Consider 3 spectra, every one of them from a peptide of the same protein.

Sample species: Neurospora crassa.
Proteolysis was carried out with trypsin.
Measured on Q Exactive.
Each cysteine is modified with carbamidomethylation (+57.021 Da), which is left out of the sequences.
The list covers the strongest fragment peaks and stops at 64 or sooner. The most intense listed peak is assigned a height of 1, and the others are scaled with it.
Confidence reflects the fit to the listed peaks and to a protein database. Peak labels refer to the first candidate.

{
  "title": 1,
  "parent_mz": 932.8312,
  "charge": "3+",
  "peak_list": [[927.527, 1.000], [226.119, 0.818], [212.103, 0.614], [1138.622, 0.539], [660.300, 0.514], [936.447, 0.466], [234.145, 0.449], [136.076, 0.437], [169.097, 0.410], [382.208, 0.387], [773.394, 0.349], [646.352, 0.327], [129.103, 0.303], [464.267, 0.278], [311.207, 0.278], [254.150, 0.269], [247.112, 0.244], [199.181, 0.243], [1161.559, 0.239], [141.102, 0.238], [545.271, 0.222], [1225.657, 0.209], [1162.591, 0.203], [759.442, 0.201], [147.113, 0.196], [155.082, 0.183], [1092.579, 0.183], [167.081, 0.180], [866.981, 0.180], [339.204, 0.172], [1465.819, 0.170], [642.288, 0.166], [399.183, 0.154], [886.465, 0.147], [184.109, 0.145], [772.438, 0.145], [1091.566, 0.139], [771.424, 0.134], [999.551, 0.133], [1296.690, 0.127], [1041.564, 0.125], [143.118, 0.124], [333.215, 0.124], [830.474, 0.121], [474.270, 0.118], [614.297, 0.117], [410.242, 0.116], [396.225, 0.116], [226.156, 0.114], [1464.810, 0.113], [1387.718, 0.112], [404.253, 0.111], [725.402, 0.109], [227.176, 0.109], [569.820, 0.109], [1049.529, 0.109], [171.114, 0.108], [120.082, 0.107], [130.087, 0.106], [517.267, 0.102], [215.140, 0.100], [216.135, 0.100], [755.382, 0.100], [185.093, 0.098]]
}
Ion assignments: 147.113: y1 +K, 234.145: y2 +S, 333.215: y3 +V, 404.253: y4 +A, 646.352: y6 +NQ, 759.442: y7 +L, 830.474: y8 +A, 927.527: y9 +P, 464.267: y9++, 1041.564: y10 +N, 1138.622: y11 +P, 569.820: y11++, 1225.657: y12 +S, 1296.690: y13 +A, 227.176: b2 +LL, 886.465: b8, 999.551: b9 +I, 1387.718: b13, 129.103: y1-H2O, 130.087: y1-NH3, 216.135: y2-H2O, 199.181: a2, 226.119: PAG internal, 254.150: PGV internal, 339.204: PAGI internal, 382.208: PGVQ internal, 396.225: NPAL internal, 410.242: PAGIA internal, 545.271: PGVQY internal, 660.300: PGVQYD internal, 136.076: imm Y
First choice: LLPGVQYDIYPAGIASPNPALNQAVSK
Estimated probability: 0.99
Could also be: none in contention

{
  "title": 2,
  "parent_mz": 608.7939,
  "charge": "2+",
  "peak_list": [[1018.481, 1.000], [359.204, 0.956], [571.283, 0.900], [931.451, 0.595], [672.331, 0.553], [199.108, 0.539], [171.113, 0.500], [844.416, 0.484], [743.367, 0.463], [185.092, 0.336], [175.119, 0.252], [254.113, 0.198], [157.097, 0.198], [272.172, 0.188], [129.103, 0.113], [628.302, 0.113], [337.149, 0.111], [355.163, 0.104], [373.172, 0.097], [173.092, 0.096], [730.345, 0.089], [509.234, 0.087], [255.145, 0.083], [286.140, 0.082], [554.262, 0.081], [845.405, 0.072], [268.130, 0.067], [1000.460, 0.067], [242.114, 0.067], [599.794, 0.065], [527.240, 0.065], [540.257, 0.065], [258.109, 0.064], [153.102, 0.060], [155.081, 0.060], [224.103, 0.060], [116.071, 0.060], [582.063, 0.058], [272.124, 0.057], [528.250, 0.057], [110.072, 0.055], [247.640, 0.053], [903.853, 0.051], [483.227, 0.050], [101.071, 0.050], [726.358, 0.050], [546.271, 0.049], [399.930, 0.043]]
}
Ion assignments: 175.119: y1 +R, 272.172: y2 +P, 359.204: y3 +S, 571.283: y5 +PD, 672.331: y6 +T, 844.416: y8 +TA, 931.451: y9 +S, 1018.481: y10 +S, 199.108: b2 +TP, 286.140: b3 +S, 373.172: b4 +S, 255.145: y2-NH3, 554.262: y5-NH3, 268.130: b3-H2O, 355.163: b4-H2O, 171.113: a2, 599.794: prec-H2O++, 155.081: TA-H2O internal, 157.097: PS-CO internal, 173.092: TA internal, 185.092: PS internal, 254.113: PSS-H2O internal, 272.124: PSS internal
First choice: TPSSTATPDSPR
Estimated probability: 0.99
Could also be: none in contention

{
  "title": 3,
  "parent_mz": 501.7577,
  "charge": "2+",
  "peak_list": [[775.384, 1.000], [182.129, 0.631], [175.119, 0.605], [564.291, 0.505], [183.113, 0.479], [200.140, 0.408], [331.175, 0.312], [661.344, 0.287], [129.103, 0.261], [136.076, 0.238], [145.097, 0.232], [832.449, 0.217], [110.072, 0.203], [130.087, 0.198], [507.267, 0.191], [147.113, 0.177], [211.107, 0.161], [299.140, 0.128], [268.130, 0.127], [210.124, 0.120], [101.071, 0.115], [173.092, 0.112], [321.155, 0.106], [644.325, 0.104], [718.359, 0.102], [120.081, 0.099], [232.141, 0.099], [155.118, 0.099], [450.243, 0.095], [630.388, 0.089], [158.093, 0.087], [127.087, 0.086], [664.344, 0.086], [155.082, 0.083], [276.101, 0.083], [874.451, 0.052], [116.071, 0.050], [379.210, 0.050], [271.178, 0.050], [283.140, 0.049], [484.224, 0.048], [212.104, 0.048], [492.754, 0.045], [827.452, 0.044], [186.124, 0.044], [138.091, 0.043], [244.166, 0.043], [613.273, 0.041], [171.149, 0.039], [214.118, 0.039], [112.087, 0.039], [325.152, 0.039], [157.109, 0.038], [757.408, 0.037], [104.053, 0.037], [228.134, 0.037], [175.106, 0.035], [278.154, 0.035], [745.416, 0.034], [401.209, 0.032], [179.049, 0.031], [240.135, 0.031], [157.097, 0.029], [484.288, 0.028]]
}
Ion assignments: 175.119: y1 +R, 232.141: y2 +G, 379.210: y3 +F, 450.243: y4 +A, 507.267: y5 +G, 564.291: y6 +G, 661.344: y7 +P, 331.175: y7++, 718.359: y8 +G, 775.384: y9 +G, 874.451: y10 +V, 228.134: b2 +QV, 157.109: y1-H2O, 158.093: y1-NH3, 644.325: y7-NH3, 210.124: b2-H2O, 211.107: b2-NH3, 268.130: b3-NH3, 325.152: b4-NH3, 101.071: a1, 200.140: a2, 492.754: prec-H2O++, 127.087: GP-CO internal, 129.103: VG-CO internal, 155.082: GP internal, 157.097: VG internal, 212.104: GGP internal, 214.118: VGG internal, 283.140: PGGA internal, 112.087: imm R-NH3, 120.081: imm F
First choice: QVGGPGGAFGR
Estimated probability: 0.99
Could also be: none in contention

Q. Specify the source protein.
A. MIF4G domain-containing protein (NCU07868, U9WGE0).